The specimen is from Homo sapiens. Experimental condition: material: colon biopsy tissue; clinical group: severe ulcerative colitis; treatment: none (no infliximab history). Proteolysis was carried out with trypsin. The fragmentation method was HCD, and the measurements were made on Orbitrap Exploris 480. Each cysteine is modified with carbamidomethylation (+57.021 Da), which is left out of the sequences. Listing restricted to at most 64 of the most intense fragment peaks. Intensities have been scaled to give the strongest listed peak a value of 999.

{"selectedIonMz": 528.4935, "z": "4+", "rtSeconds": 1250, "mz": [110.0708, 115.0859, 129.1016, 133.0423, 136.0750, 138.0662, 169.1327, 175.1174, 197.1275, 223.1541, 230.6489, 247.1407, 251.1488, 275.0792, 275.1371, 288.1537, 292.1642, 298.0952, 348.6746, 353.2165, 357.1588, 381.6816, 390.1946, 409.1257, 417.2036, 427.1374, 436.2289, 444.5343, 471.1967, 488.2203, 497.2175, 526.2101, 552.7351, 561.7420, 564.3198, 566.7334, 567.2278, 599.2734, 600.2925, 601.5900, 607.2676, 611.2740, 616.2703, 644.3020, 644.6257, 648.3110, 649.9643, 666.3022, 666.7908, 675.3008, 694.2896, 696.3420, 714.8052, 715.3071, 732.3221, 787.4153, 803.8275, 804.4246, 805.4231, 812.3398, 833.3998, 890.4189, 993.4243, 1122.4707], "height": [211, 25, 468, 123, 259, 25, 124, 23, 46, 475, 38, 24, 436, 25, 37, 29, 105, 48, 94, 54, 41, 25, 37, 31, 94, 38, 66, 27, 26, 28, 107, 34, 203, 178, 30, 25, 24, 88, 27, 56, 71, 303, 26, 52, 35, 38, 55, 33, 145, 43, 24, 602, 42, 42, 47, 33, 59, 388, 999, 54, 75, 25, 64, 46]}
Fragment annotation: 110.0708 is Imm-H; 133.0423 is Imm-C(cam); 136.0750 is Imm-Y; 169.1327 is int(PV-CO); 175.1174 is y1; 197.1275 is int(PV); 275.0792 is int(CN); 275.1371 is b2-NH3; 292.1642 is b2; 298.0952 is int(CH); 348.6746 is y5 2+; 357.1588 is int(PVC); 381.6816 is b6 2+; 409.1257 is int(ECH-H2O); 417.2036 is y6 2+; 427.1374 is int(ECH); 436.2289 is y3; 471.1967 is int(PVCN); 497.2175 is y7 2+; 552.7351 is y8-H2O 2+; 561.7420 is y8 2+; 607.2676 is y14 3+; 611.2740 is y9 2+; 648.3110 is b5; 649.9643 is y15 3+; 666.3022 is y10-H2O 2+; 666.7908 is y10-NH3 2+; 675.3008 is y10 2+; 696.3420 is y5; 732.3221 is y11 2+; 803.8275 is y12-NH3 2+; 812.3398 is y12 2+; 833.3998 is y6; 890.4189 is b7; 993.4243 is y7; 1122.4707 is y8
Candidates:
1. YKPVCNQVECHPYFNR 0.99
Modified residues: only the fixed ones
Calculated mass: 2109.9513 Da
Precursor mass error: -3.0 ppm
Bonds covered: 12 of 15
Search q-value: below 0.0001
Species: Homo sapiens
Observed mass: 2109.945 Da
Residues the ladder does not order: P3-V4, P12-Y13, F14-N15